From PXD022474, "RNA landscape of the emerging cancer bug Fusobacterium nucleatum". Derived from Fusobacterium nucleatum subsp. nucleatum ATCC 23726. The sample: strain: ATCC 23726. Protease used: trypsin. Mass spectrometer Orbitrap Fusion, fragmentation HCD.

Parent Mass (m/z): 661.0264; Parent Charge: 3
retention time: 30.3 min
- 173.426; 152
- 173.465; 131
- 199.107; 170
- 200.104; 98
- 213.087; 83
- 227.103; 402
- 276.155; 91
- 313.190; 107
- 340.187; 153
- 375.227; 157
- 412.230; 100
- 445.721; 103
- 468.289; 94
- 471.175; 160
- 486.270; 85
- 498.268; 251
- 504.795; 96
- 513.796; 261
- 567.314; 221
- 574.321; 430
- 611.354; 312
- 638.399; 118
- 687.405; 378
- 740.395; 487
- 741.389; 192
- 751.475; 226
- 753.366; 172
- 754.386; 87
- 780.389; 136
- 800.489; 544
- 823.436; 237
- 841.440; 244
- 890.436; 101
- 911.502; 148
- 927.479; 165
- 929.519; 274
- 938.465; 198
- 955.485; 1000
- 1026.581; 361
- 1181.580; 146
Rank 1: (+42.01)-VRAELETNPELLAQVEK (toss-up)
Assignments: 199.107 (PE-CO internal), 200.104 (AQ internal), 227.103 (PE internal), 276.155 (y2), 313.190 (LAQ internal), 340.187 (PEL internal), 375.227 (y3), 498.268 (b4), 504.795 (y9-H2O++), 513.796 (y9++), 574.321 (y5), 611.354 (b5), 687.405 (y6), 740.395 (b6), 800.489 (y7), 823.436 (b7-H2O), 841.440 (b7), 938.465 (b8-NH3), 955.485 (b8), 1026.581 (y9), 1181.580 (b10)